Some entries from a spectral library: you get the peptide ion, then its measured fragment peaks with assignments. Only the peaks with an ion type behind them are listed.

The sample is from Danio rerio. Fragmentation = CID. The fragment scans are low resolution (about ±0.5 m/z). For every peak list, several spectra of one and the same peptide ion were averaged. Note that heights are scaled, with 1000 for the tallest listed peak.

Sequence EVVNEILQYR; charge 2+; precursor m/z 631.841
338.2 -- 643 <y2>; 466.4 -- 724 <y3>; 467.2 -- 232 <y3 iso1>; 553.4 -- 524 <b5-H2O>; 554.4 -- 256 <b5-H2O iso1>; 579.4 -- 1000 <y4>;
580.4 -- 333 <y4 iso1>; 666.4 -- 385 <b6-H2O>; 684.4 -- 176 <b6>; 692.4 -- 432 <y5>; 693.4 -- 212 <y5 iso1>; 821.6 -- 167 <y6>;
925.6 -- 249 <b8>; 926.6 -- 122 <b8 iso1>; 935.6 -- 326 <y7>; 936.4 -- 162 <y7 iso1>; 1034.6 -- 177 <y8>; 1070.6 -- 140 <b9-H2O>;
1071.6 -- 146 <b9-NH3>; 1088.6 -- 154 <b9>; 1089.6 -- 131 <b9 iso1>
Confidence: almost certain

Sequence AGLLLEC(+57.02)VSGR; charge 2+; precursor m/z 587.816
232.0 -- 382 <y2>; 242.0 -- 145 <b3>; 319.0 -- 366 <y3>; 327.2 -- 184 <a4>; 355.4 -- 211 <b4>; 418.4 -- 144 <y4>;
468.4 -- 485 <b5>; 469.2 -- 167 <b5 iso1>; 578.4 -- 684 <y5>; 707.4 -- 1000 <y6>; 708.4 -- 418 <y6 iso1>; 820.4 -- 895 <y7>;
821.4 -- 339 <y7 iso1>; 856.4 -- 267 <b8>; 857.6 -- 157 <b8 iso1>; 943.6 -- 427 <b9>; 944.6 -- 322 <b9 iso1>
Confidence: almost certain

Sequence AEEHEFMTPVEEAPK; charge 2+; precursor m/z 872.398
315.4 -- 164 <y3>; 444.2 -- 198 <y4>; 467.2 -- 197 <b4>; 568.2 -- 219 <a5>; 573.2 -- 168 <y5>; 596.2 -- 513 <b5>;
708.0 -- 397 <y12(2+)>; 743.4 -- 371 <b6>; 744.4 -- 168 <b6 iso1>; 769.4 -- 1000 <y7>; 770.4 -- 384 <y7 iso1>; 772.4 -- 179 <y13(2+)>;
957.4 -- 365 <b8-H2O>; 958.4 -- 245 <b8-H2O iso1>; 975.4 -- 411 <b8>; 976.4 -- 190 <b8 iso1>; 1001.6 -- 628 <y9>; 1002.6 -- 358 <y9 iso1>;
1148.6 -- 876 <y10>; 1171.4 -- 202 <b10>; 1277.8 -- 297 <y11>; 1500.6 -- 323 <b13>; 1501.6 -- 220 <b13 iso1>
Confidence: almost certain

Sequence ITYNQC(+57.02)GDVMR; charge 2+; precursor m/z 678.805
306.2 -- 307 <y2>; 360.2 -- 122 <b3-H2O>; 405.2 -- 452 <y3>; 406.2 -- 146 <y3 iso1>; 492.2 -- 135 <b4>; 520.4 -- 130 <y4>;
571.8 -- 893 <y9(2+)>; 577.4 -- 555 <y5>; 578.4 -- 224 <y5 iso1>; 603.4 -- 151 <b5-NH3>; 620.4 -- 195 <b5>; 622.4 -- 197 <y10(2+)>;
670.0 -- 417 <precursor-H2O(2+)>; 737.4 -- 1000 <y6>; 738.4 -- 302 <y6 iso1>; 762.4 -- 102 <b6-H2O>; 763.4 -- 125 <b6-NH3>; 847.4 -- 135 <y7-H2O>;
848.4 -- 185 <y7-NH3>; 849.4 -- 124 <y7-NH3 iso1>; 865.4 -- 331 <y7>; 866.4 -- 127 <y7 iso1>; 935.4 -- 109 <b8-NH3>; 952.4 -- 139 <b8>;
979.4 -- 419 <y8>; 980.4 -- 183 <y8 iso1>; 1034.4 -- 120 <b9-NH3>; 1142.6 -- 385 <y9>; 1143.6 -- 248 <y9 iso1>; 1165.6 -- 105 <b10-NH3>
Confidence: almost certain